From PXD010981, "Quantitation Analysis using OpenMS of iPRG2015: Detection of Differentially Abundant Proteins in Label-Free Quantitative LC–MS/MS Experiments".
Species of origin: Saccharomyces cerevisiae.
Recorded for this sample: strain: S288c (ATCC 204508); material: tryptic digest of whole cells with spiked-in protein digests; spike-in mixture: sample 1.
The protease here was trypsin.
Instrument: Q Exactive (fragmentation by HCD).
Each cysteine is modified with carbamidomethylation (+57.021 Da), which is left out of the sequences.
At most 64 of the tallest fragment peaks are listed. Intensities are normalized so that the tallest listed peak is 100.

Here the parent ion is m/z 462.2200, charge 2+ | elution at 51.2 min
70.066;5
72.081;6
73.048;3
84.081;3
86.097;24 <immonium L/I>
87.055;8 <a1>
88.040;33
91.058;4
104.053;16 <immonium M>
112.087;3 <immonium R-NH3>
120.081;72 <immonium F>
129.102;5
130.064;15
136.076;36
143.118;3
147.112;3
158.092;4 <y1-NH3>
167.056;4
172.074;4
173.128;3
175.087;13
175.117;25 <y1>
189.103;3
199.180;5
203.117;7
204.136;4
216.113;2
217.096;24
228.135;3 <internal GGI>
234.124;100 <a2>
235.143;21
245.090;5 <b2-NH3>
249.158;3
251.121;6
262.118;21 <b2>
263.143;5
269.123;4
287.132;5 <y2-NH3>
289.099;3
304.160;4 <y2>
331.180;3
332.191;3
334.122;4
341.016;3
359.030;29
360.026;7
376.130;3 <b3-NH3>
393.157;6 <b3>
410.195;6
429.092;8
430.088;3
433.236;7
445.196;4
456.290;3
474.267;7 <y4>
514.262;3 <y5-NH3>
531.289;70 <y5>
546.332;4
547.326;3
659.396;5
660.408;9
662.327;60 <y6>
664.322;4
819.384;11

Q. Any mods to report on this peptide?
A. None.

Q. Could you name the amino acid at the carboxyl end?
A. Arginine (R)

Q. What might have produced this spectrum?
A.
1. NFMGGIER | highly likely